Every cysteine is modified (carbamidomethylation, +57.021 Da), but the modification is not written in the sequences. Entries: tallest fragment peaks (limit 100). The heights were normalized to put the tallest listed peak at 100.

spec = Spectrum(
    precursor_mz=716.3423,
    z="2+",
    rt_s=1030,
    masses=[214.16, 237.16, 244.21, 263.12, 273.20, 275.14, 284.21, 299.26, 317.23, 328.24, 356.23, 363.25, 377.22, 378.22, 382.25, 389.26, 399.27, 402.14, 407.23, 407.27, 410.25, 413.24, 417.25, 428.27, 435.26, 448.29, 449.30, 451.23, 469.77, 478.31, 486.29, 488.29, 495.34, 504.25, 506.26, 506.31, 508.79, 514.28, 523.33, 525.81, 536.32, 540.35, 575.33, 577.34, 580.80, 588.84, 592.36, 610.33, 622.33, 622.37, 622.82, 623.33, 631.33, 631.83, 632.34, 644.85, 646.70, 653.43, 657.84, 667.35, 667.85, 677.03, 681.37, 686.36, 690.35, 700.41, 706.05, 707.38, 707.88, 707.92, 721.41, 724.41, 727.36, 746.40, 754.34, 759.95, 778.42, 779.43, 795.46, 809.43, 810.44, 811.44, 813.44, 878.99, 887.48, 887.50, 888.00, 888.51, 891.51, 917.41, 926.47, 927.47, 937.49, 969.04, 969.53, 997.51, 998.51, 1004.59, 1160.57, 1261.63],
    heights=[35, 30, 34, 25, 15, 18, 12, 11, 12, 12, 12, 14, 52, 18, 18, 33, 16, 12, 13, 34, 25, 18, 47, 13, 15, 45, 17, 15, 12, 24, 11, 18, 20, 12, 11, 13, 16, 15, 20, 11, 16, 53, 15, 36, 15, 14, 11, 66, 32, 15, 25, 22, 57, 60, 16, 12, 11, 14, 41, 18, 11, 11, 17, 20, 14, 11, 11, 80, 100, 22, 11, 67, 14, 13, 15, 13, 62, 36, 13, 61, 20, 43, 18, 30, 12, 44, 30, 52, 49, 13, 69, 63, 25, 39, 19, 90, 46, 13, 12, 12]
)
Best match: VATYADSFEGFPK - 99%
Elemental formula: C67H94N14O21; Backbone bonds with an ion: 8 of 12; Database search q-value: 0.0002; Protein: Aminopeptidase Y (APE3, P37302); Residues: 497-509; Species: Saccharomyces cerevisiae; Stretches of unproven order: V1-A2, G10-K13
Fragment assignments:
* 244.21 = y2 or a3
* 407.27 = a4
* 417.25 = b4-18
* 435.26 = b4
* 448.29 = y4
* 449.30 = y4 isotope
* 478.31 = a5
* 488.29 = b5-18
* 506.31 = b5
* 577.34 = y5
* 580.80 = y10^2+
* 631.33 = y11^2+
* 690.35 = b7-18
* 707.38 = precursor-18^2+
* 724.41 = y6
* 811.44 = y7
* 926.47 = y8
* 997.51 = y9
* 998.51 = y9 isotope
* 1160.57 = y10
* 1261.63 = y11

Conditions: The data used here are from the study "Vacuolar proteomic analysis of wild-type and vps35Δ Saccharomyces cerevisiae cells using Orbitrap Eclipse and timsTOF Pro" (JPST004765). The origin of the sample is Saccharomyces cerevisiae. Sample details: strain: BY4741; material: isolated vacuoles; genotype: wild type; time: stationary phase. Protein cleavage by trypsin. Expect fragment mass errors of up to 0.5 m/z.